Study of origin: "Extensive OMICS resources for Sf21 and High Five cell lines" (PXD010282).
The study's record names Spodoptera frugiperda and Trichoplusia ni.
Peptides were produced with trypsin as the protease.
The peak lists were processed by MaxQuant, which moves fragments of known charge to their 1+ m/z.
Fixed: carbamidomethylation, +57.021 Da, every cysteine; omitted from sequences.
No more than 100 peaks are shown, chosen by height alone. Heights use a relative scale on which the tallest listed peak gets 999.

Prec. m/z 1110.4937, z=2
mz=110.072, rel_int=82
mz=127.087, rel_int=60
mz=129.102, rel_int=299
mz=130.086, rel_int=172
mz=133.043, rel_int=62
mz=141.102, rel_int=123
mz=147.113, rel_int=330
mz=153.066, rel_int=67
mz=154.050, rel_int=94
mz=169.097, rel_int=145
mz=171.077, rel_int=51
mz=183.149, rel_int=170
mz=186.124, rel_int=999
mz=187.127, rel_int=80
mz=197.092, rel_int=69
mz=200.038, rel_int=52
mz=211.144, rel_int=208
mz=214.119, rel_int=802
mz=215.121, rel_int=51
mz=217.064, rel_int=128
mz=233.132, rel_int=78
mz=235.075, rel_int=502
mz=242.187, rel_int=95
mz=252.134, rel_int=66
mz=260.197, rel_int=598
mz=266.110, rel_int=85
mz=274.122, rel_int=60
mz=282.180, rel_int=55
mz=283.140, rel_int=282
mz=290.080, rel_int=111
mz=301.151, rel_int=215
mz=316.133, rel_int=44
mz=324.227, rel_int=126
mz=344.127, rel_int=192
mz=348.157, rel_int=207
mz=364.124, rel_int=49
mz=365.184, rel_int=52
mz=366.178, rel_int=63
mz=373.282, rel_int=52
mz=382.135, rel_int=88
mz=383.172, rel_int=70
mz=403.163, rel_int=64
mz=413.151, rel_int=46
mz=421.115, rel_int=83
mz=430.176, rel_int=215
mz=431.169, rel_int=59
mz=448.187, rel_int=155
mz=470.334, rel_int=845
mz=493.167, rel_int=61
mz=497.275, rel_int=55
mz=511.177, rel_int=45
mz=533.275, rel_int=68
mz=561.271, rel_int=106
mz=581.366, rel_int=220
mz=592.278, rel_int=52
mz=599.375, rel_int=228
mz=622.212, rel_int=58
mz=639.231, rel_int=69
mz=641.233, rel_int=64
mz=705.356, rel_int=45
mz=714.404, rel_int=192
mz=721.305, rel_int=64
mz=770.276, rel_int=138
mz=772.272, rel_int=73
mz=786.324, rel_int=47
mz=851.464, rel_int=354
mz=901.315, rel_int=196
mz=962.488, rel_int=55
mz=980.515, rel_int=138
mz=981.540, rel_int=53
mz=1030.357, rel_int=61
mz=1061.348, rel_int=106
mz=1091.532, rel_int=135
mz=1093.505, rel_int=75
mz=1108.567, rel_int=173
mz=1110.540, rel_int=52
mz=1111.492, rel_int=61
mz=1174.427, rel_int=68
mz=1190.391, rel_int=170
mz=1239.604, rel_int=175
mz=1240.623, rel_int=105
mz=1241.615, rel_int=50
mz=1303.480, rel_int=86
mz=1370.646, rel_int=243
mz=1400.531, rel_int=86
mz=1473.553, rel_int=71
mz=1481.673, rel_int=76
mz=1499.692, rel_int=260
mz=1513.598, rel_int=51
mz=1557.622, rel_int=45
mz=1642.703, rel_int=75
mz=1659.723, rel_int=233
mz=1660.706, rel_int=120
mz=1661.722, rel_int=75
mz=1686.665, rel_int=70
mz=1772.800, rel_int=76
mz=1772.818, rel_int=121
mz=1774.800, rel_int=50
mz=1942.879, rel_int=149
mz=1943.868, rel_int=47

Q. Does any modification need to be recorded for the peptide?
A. Yes, the following: oxidation on M4.

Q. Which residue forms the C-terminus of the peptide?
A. Lysine, written K.

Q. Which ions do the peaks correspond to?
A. 147.113 -> y1 +K | 260.197 -> y2 +L | 373.282 -> y3 +I | 470.334 -> y4 +P | 599.375 -> y5 +E | 714.404 -> y6 +D | 851.464 -> y7 +H | 980.515 -> y8 +E | 1108.567 -> y9 +Q | 1239.604 -> y10 +M | 1370.646 -> y11 +M | 1499.692 -> y12 +E | 1659.723 -> y13 +C | 1772.800 -> y14 +L | 214.119 -> b2 +NV | 301.151 -> b3 +S | 448.187 -> b4 +M(+15.99) | 561.271 -> b5 +L | 721.305 -> b6 +C | 129.102 -> y1-H2O | 130.086 -> y1-NH3 | 242.187 -> y2-H2O | 581.366 -> y5-H2O | 962.488 -> y8-H2O | 1091.532 -> y9-NH3 | 1481.673 -> y12-H2O | 1642.703 -> y13-NH3 | 1942.879 -> y16-CH4SO | 197.092 -> b2-NH3 | 283.140 -> b3-H2O | 430.176 -> b4-H2O | 497.275 -> b5-CH4SO | 1557.622 -> b13-CH4SO | 1686.665 -> b14-CH4SO | 186.124 -> a2 | 533.275 -> a5 | 183.149 -> internal PI-CO | 211.144 -> internal PI | 217.064 -> internal SM(+15.99)-H2O | 235.075 -> internal SM(+15.99) | 274.122 -> internal LC | 290.080 -> internal CE | 324.227 -> internal PIL | 348.157 -> internal SM(+15.99)L | 364.124 -> internal EHD-H2O | 382.135 -> internal EHD | 403.163 -> internal LCE | 511.177 -> internal EHDE | 110.072 -> immonium H | 133.043 -> immonium C(cam) | 187.127 -> a2 iso1 | 215.121 -> b2 iso1 | 1943.868 -> y16-CH4SO iso1

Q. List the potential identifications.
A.
- NVSM(+15.99)LCEMMQEHDEPILK, 99%

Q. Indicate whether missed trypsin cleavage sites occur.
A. No, none.

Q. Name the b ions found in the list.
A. b2, b3, b4, b5 and b6.

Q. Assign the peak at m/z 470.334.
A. m/z 470.334 is due to y4, that is, the last 4 residues (PILK), charge 1+.

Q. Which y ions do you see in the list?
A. y1, y2, y3, y4, y5, y6, y7, y8, y9, y10, y11, y12, y13 and y14.